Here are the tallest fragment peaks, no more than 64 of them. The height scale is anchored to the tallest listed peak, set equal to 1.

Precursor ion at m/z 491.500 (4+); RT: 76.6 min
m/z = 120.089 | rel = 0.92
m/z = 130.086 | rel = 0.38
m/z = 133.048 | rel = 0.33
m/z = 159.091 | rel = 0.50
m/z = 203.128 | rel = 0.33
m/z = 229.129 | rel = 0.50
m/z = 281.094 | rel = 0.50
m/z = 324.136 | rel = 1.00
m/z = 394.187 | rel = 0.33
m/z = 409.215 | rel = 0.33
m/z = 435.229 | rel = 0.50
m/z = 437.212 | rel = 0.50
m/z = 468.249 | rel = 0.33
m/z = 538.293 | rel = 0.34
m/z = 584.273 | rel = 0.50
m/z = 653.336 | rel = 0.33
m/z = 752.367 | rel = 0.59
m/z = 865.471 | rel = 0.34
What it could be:
* AHDLFPALWVC[+57.0215]DLFMK, probability 0.90
Mods: carbamidomethylation on C11
Share of listed intensity explained: 56%
Bond coverage: 7 of 15
Protein: Ribonucleoside-diphosphate reductase subunit alpha (nrdA, Q9ZLF9)
Position in protein: 321-336
Measured neutral mass: 1961.971 Da
Order not fixed by the main ion series: A1-D3, P6-A7, W9-C11, L13-K16
Assignments:
* 130.086 = y1-NH3
* 159.091 = Imm-W
* 324.136 = b3
* 409.215 = a4
* 437.212 = b4
* 538.293 = y4
* 584.273 = b5
* 653.336 = y5
* 752.367 = b7
* 865.471 = b8

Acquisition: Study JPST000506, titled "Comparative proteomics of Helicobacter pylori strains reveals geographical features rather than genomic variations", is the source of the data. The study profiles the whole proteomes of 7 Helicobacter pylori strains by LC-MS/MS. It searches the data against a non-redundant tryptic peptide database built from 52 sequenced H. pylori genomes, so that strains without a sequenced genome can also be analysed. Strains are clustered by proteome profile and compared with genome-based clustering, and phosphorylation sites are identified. Recorded for this sample: organism: Helicobacter pylori. Proteolysis: trypsin.